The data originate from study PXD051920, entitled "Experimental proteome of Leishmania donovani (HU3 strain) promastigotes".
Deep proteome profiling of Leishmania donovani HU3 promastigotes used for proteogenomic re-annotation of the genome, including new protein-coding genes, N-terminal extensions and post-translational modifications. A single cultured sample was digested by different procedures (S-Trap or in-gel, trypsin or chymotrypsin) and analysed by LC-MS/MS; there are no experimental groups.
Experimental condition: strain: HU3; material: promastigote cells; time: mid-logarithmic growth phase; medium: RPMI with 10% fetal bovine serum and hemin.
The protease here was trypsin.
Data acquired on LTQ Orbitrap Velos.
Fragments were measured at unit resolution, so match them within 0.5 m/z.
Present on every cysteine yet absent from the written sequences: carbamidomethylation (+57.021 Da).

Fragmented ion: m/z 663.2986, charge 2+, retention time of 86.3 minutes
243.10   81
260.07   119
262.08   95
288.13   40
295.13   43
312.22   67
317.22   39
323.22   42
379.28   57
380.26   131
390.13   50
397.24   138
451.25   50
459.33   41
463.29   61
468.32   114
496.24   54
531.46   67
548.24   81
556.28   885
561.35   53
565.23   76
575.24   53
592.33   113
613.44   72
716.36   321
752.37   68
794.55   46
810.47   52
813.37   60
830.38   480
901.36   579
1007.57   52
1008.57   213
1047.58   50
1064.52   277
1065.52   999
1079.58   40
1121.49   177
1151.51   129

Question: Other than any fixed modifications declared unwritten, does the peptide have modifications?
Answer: No modifications to list.

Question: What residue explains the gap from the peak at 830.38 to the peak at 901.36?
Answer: Gap 70.98: alanine (A), residue mass 71.04.

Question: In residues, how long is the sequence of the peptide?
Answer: The peptide is 11 residues long.

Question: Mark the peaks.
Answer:
- 312.22: y2
- 459.33: y3
- 556.28: y4
- 716.36: y5
- 830.38: y6
- 901.36: y7
- 451.25: y7^2
- 1064.52: y8
- 1121.49: y9
- 561.35: y9^2
- 262.08: b3
- 496.24: b5
- 1151.51: b10
- 295.13: y2-NH3
- 813.37: y6-NH3
- 1047.58: y8-NH3
- 592.33: b6-H2O
- 752.37: b7-H2O
- 397.24: a4
- 468.32: a5

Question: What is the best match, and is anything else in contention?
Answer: GFGYANCPFHR (0.99)

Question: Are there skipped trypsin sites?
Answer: No, none.

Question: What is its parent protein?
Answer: Peptidyl-prolyl cis-trans isomerase (CGC20_26780, A0A3S7WYY5), residues 55 to 65; number of other genes with the same peptide: 1.

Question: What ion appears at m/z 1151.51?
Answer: The peak at m/z 1151.51 is the ion b10, which here means the first 10 residues (GFGYANCPFH), charge 1+.

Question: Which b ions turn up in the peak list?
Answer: b3, b5 and b10.